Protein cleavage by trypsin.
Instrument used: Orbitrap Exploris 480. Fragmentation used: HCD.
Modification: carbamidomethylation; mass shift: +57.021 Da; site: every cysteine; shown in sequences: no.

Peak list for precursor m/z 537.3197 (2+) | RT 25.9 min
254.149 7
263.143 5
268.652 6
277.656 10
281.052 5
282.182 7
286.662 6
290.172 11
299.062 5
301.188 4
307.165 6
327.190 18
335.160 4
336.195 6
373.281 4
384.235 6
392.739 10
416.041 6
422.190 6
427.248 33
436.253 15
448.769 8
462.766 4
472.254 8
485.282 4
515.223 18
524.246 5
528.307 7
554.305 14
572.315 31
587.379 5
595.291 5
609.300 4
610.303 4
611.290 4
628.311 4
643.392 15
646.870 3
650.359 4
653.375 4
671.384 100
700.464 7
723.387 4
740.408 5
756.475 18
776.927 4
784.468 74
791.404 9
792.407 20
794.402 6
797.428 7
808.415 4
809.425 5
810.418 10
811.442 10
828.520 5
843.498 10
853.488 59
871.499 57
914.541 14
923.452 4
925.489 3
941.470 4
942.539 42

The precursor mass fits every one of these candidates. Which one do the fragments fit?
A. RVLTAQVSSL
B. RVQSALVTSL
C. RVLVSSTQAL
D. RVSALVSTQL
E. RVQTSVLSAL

Choice E, RVQTSVLSAL. Matched b and y fragment ions: 1 for A, 2 for B, 3 for C, 1 for D and 12 for E.

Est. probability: 0.99
Peak assignments:
y3	290.172
b3	384.235
b4	485.282
b5	572.315
b5 2+	286.662
b6	671.384
b6 2+	336.195
b7	784.468
b7 2+	392.739
b8	871.499
b8 2+	436.253
b9	942.539
b5-H2O	554.305
b5-H2O 2+	277.656
b6-H2O	653.375
b6-H2O 2+	327.190
b8-H2O	853.488
b8-H2O 2+	427.248
b9-H2O 2+	462.766
a6	643.392
a7	756.475
a9	914.541